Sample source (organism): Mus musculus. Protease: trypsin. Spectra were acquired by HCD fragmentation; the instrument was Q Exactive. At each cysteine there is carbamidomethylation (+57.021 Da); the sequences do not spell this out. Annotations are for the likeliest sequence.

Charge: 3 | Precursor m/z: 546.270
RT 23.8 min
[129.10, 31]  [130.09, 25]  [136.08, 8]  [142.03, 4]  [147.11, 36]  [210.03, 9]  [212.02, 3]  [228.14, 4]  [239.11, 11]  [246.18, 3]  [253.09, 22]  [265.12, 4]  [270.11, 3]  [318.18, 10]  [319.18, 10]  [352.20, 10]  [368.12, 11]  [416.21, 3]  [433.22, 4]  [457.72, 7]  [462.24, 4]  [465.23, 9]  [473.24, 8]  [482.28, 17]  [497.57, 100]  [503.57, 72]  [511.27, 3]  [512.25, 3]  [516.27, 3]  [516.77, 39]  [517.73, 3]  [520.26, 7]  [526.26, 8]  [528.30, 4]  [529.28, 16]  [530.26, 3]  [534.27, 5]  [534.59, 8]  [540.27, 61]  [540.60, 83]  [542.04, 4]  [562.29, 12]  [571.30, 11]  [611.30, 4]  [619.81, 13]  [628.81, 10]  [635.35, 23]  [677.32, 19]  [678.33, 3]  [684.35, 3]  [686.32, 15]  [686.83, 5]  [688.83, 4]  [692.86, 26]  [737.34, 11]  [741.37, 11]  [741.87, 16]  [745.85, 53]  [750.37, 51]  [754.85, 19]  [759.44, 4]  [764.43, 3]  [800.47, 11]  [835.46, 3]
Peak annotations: y1-H2O = 129.10, y1-NH3 = 130.09, y1 = 147.11, b2 = 253.09, int(PGD) = 270.11, b3 = 368.12, y4 = 416.21, b7++ = 457.72, y12+++ = 462.24, y5 = 473.24, b8-NH3++ = 517.73, parent-H2O+++ = 540.27, parent-NH3+++ = 540.60, b10++ = 611.30, y11++ = 635.35, y12-NH3++ = 684.35, y12++ = 692.86, b13-NH3++ = 737.34, y13-H2O++ = 741.37, y13-H2O++ 13C = 741.87, b13++ = 745.85, y13++ = 750.37
Proposed peptide: HDDFSRRHIGPGDK - 0.99
Mods: none | Monoisotopic mass: 1635.7866 Da | Intensity explained: 49% | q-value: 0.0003 | Protein: Glycine dehydrogenase (decarboxylating), mitochondrial (Gldc, Q91W43) | Protein positions: 65-78 | Observed mass: 1635.788 Da | Residues whose order the peaks leave open: F4-R7, H8-I9, P11-D13